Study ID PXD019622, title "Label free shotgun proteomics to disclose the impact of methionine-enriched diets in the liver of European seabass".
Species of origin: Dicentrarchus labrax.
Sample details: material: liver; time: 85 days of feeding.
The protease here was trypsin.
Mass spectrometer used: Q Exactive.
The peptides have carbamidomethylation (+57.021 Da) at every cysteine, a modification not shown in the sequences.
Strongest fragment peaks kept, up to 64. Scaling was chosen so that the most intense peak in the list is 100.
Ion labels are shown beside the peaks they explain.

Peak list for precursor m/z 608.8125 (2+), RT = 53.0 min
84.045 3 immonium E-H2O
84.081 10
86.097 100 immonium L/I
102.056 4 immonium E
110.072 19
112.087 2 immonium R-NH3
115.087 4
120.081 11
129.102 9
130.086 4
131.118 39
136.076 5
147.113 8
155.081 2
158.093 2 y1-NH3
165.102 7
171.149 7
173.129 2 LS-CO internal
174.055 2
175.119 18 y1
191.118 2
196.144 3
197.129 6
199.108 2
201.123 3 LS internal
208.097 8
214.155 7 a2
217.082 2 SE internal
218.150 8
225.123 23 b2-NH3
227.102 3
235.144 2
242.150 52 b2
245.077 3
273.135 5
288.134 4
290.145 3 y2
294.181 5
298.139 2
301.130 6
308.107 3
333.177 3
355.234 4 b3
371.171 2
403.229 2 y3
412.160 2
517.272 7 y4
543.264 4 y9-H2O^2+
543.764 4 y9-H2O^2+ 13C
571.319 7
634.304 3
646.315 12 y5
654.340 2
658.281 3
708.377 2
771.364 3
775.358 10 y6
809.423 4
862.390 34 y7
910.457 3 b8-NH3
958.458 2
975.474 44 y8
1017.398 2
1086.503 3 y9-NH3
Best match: LQLSEENLDR
How sure: 0.99
Molecular formula: C50H85N15O20
Theoretical neutral mass: 1215.6095 Da
Precursor error: +0.8 ppm
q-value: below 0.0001
From protein: Tropomyosin alpha-3 chain (LOC127372349, A0A8P4G915)
Species: Dicentrarchus labrax